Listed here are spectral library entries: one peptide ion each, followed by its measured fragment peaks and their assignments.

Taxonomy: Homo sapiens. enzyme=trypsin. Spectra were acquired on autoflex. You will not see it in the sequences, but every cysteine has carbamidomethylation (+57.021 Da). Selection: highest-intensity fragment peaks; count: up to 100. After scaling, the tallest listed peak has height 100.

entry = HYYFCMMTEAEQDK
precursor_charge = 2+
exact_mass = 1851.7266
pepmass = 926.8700
[198.081,36],
[262.138,61] y2,
[300.129,22],
[301.128,57] b2,
[375.168,24],
[390.195,90] y3,
[432.191,26],
[436.201,37] a3,
[446.176,44],
[446.188,89] b3-H2O,
[448.154,46],
[457.176,24],
[464.195,100] b3,
[464.288,17],
[466.190,20],
[511.196,26],
[517.299,23],
[523.212,46],
[545.231,27],
[558.704,31] b8-H2O 2+,
[584.264,41],
[590.306,25],
[599.314,33],
[611.260,41] b4,
[613.259,43],
[617.290,31],
[624.232,37],
[642.375,22],
[655.202,28],
[661.314,19],
[678.311,25],
[687.306,24],
[689.380,34],
[720.319,32],
[759.248,25],
[760.914,22],
[761.401,28],
[761.858,39],
[771.284,22],
[771.298,41] b5,
[801.370,17],
[817.294,34],
[822.897,29],
[834.426,44],
[835.303,19],
[837.383,38],
[848.399,22],
[849.350,30] y13-H2O 2+,
[858.335,37] y13 2+,
[859.315,35],
[859.334,39],
[862.931,20],
[865.431,16],
[866.419,18],
[874.962,28],
[903.342,18],
[909.464,19],
[912.927,17],
[913.446,19],
[918.374,21] precursor-NH3 2+,
[918.852,26],
[918.943,35],
[919.861,29],
[928.975,17],
[929.028,20],
[929.199,24],
[929.451,27],
[933.414,29] y8-H2O,
[938.351,25],
[949.393,30],
[951.417,58] y8,
[951.449,21],
[952.389,24],
[983.616,32],
[986.453,17],
[1005.357,27],
[1043.509,20],
[1083.458,21],
[1098.413,31],
[1108.548,26],
[1129.531,33],
[1151.477,20],
[1185.608,27],
[1208.517,28],
[1208.544,41],
[1226.557,25],
[1243.478,31],
[1313.607,20],
[1329.707,30],
[1335.477,24],
[1362.555,20],
[1389.525,24],
[1389.557,25] y11,
[1390.551,28] y11 M+1,
[1392.717,29],
[1527.648,29],
[1552.601,62] y12,
[1553.625,18],
[1553.668,18],
[1556.624,20]
Probability: 0.99

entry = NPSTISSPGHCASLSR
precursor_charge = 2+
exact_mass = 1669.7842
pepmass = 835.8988
[212.104,7] b2,
[264.100,8],
[281.122,6] b3-H2O,
[282.130,5],
[363.778,3],
[364.160,18],
[365.447,3],
[367.122,4],
[382.170,26] b4-H2O,
[383.161,4],
[383.179,12],
[400.183,23] b4,
[401.181,9],
[444.262,4],
[446.242,4],
[462.267,4] y4,
[469.264,3],
[477.247,3],
[478.225,12],
[485.276,10],
[493.744,3],
[495.254,35] b5-H2O,
[496.231,6],
[502.317,3],
[513.263,39] b5,
[514.252,5],
[533.292,4],
[534.297,6],
[536.248,8] y10 2+,
[537.263,4],
[539.267,4],
[556.239,5],
[556.270,5],
[565.258,7],
[565.277,7],
[572.296,4],
[579.767,3] y11 2+,
[580.763,5],
[582.289,13] b6-H2O,
[600.295,30] b6,
[618.804,3],
[624.298,6],
[634.284,3],
[636.809,6],
[651.307,11],
[652.309,20],
[669.315,34] b7-H2O,
[677.827,7] y13-H2O 2+,
[686.831,14] y13 2+,
[688.331,11],
[693.331,16] y6,
[708.331,3],
[721.342,11] y14-H2O 2+,
[722.836,3],
[726.331,4],
[730.345,35] y14 2+,
[730.365,6],
[731.339,7],
[748.363,3],
[761.362,7],
[770.382,6],
[775.365,3],
[777.286,4],
[778.148,3],
[778.874,45] y15 2+,
[781.387,5],
[790.368,3],
[792.361,4],
[797.864,7],
[800.348,5],
[809.377,5],
[809.863,6],
[809.881,6],
[817.889,15],
[818.379,5],
[818.860,4],
[819.375,10],
[823.396,3] b9-H2O,
[826.890,27] precursor-H2O 2+,
[827.389,73] precursor-NH3 2+,
[831.427,4],
[837.927,3],
[840.372,3],
[887.412,8] y8,
[889.427,4],
[967.444,3] y9-NH3,
[979.459,4],
[984.464,100] y9,
[1071.496,34] y10,
[1074.515,5],
[1158.526,54] y11,
[1159.505,4],
[1210.525,4],
[1271.612,12] y12,
[1273.633,3],
[1274.622,3],
[1298.565,4],
[1372.657,12] y13,
[1372.689,4],
[1462.694,5]
Probability: 0.99

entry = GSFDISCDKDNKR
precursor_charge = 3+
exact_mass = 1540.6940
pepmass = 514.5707
[184.097,2],
[201.121,3] int. IS,
[201.130,2],
[207.113,3] int. SF-CO,
[217.097,5] int. SF-H2O,
[235.106,3] int. SF,
[236.103,2],
[248.064,2],
[265.104,3],
[274.117,4] b3-H2O,
[303.212,3] y2,
[322.160,2],
[330.689,3] y5 2+,
[345.156,2],
[350.132,7] int. SFD,
[359.150,2],
[363.098,2] int. SCD,
[367.144,2],
[369.120,2],
[376.179,3],
[385.589,2],
[389.145,4] b4-H2O,
[400.223,3],
[407.155,4] b4,
[409.157,2],
[417.258,8] y3,
[425.175,2],
[432.598,3],
[459.209,2] y7-H2O 2+,
[459.702,3] y7-NH3 2+,
[466.553,11] y11 3+,
[468.218,12] y7 2+,
[469.879,2],
[486.267,2] int. KDNK,
[494.224,4],
[495.892,2],
[500.195,2],
[502.728,2] y8-H2O 2+,
[503.220,6] y8-NH3 2+,
[504.271,3],
[507.720,2],
[508.570,2] precursor-H2O 3+,
[508.905,4],
[511.735,62] y8 2+,
[516.220,2],
[516.729,2],
[532.282,9] y4,
[542.233,2],
[542.264,2],
[555.762,2],
[559.275,2] y9-H2O 2+,
[559.768,2] y9-NH3 2+,
[560.276,3],
[568.277,54] y9 2+,
[573.274,4],
[574.771,2],
[580.295,2],
[580.785,2],
[590.763,2],
[606.212,4],
[613.279,2],
[616.782,4] y10-H2O 2+,
[617.287,7],
[618.282,4],
[624.448,2],
[625.790,100] y10 2+,
[627.285,9],
[627.306,2],
[643.359,2],
[647.776,2],
[653.809,2],
[659.818,2],
[660.374,10] y5,
[661.391,2],
[680.808,2],
[690.317,4] y11-H2O 2+,
[691.821,4],
[699.326,40] y11 2+,
[705.240,2],
[719.305,2],
[742.853,2],
[743.369,2],
[775.403,16] y6,
[776.395,2],
[776.416,4],
[834.327,5],
[862.787,2],
[866.368,3],
[914.634,2],
[918.421,2],
[935.433,5] y7,
[962.435,4],
[981.383,3],
[1004.443,3],
[1005.457,4],
[1007.441,2],
[1022.465,22] y8,
[1022.507,2],
[1024.484,3],
[1076.465,3]
Probability: 0.99

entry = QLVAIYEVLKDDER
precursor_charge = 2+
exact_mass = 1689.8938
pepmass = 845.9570
[261.197,12],
[304.158,47] y2,
[324.188,10] b3-NH3,
[325.188,13],
[329.223,11],
[332.158,11],
[342.219,11],
[384.143,17],
[393.191,16],
[397.275,14],
[399.280,9],
[401.256,11],
[414.257,9],
[453.292,16],
[470.259,9],
[484.234,14],
[494.225,8],
[497.232,12],
[507.326,11] b5-H2O,
[511.196,11],
[512.234,24],
[517.307,17],
[525.337,21] b5,
[534.216,31] y4,
[535.480,6],
[538.284,10],
[539.298,17],
[584.292,15],
[584.350,11],
[594.350,11],
[608.331,11],
[640.825,15],
[641.280,12],
[641.294,49],
[641.368,17],
[643.415,7],
[647.359,9],
[654.386,7],
[659.311,9],
[659.348,19],
[671.369,9] b6-NH3,
[675.327,19],
[676.853,10],
[684.311,6],
[690.905,14],
[704.352,9],
[716.838,17],
[725.378,18] y12 2+,
[740.467,22],
[741.461,31],
[746.400,7],
[749.382,12],
[758.357,12] y6-NH3,
[773.420,10] y13-NH3 2+,
[775.391,24] y6,
[780.385,12],
[788.440,14],
[804.419,12],
[830.545,12],
[836.935,26] precursor-H2O 2+,
[837.447,100] precursor-NH3 2+,
[847.558,8],
[848.339,7],
[849.773,8],
[853.341,6],
[860.499,15],
[874.476,12] y7,
[889.512,11],
[902.498,14],
[904.476,7],
[921.484,15],
[921.498,11],
[925.482,7],
[934.552,26],
[937.505,6],
[953.460,11],
[959.550,11],
[1003.482,10],
[1003.512,8] y8,
[1017.529,8],
[1035.600,8],
[1128.588,12],
[1166.548,6],
[1166.564,11] y9,
[1167.580,20],
[1180.600,6],
[1182.720,6],
[1263.631,8],
[1279.670,10] y10,
[1280.658,7],
[1281.759,9],
[1333.650,9] y11-NH3,
[1350.689,33] y11,
[1352.679,9],
[1353.688,14],
[1388.757,13],
[1432.700,8],
[1448.743,6],
[1450.719,7],
[1450.755,8]
Probability: 0.99